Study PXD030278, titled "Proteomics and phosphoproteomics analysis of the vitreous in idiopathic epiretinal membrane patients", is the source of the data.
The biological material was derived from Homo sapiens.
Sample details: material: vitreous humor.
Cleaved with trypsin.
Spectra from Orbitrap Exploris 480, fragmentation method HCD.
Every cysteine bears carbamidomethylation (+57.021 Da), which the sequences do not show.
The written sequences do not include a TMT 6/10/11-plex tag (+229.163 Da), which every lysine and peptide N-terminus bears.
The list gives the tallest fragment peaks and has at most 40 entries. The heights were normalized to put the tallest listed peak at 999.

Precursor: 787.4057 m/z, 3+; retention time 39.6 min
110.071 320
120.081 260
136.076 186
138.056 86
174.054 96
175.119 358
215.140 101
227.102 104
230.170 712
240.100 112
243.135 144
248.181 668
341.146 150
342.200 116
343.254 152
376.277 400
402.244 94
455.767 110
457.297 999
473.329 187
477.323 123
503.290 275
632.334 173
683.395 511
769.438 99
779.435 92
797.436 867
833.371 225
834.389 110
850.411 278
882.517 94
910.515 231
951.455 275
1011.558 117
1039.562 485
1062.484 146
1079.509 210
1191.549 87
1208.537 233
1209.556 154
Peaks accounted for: {"175.119": "y1 +R", "402.244": "y3 +NI", "503.290": "y4 +T", "632.334": "y5 +E", "850.411": "y6 +W(+31.99)", "951.455": "y7 +T", "1079.509": "y8 +Q", "1208.537": "y9 +E", "343.254": "b1 +L", "457.297": "b2 +N", "683.395": "b4 +PE", "797.436": "b5 +N", "910.515": "b6 +L", "1039.562": "b7 +E", "833.371": "y6-NH3", "1062.484": "y8-NH3", "1191.549": "y9-NH3", "779.435": "b5-H2O", "769.438": "a5", "215.140": "int. LE-CO", "227.102": "int. PE", "243.135": "int. LE", "341.146": "int. NPE", "230.170": "cleaved tag"}
Matches: {"LNPENLELEQTW(+31.99)ETNIR": 0.90}
Modified residues: dioxidation on W12; Elemental formula: C99[13C]4H163N26[15N]O36; Monoisotopic mass: 2359.1859 Da; Protein's organism: Homo sapiens